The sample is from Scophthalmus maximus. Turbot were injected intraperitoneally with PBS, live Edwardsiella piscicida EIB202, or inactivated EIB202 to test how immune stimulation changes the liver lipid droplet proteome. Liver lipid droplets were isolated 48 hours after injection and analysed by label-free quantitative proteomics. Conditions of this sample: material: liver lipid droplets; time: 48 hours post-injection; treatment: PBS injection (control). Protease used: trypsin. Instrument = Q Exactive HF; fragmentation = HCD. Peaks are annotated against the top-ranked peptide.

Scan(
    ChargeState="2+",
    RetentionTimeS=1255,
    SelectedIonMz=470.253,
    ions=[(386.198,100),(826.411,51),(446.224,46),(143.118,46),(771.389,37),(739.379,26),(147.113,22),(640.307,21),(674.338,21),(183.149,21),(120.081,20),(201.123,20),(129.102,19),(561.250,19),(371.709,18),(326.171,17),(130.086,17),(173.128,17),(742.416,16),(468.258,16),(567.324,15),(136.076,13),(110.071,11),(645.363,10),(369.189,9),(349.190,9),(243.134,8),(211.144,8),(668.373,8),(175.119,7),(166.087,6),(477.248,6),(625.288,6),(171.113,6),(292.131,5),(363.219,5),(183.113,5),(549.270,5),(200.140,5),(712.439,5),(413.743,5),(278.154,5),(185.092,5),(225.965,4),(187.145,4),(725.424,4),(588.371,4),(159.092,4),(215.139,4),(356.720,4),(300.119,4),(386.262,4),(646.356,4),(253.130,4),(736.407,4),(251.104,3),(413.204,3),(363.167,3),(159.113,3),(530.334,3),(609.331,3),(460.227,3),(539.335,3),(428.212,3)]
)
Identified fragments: 147.113 (y1 +K) | 278.154 (y2 +M) | 349.190 (y3 +A) | 477.248 (y4 +Q) | 640.307 (y5 +Y) | 739.379 (y6 +V) | 826.411 (y7 +S) | 201.123 (b2 +IS) | 129.102 (y1-H2O) | 130.086 (y1-NH3) | 183.113 (b2-H2O) | 173.128 (a2) | 363.167 (internal-YQA) | 136.076 (Imm-Y)
Suggested sequence: ISVYQAMK
Est. probability: 99%
Elemental formula: C42H70N10O12S
Theoretical neutral mass: 938.4895 Da
Intensity explained: 29%
Bond coverage: 7 of 7
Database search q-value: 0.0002
Order taken from the database: none
Likely also present: GIPLDPSDK, charge 2, m/z 471.25; its peaks: 171.113 (b2) | 446.224 (y4) | 561.250 (y5) | 674.338 (y6) | 771.389 (y7)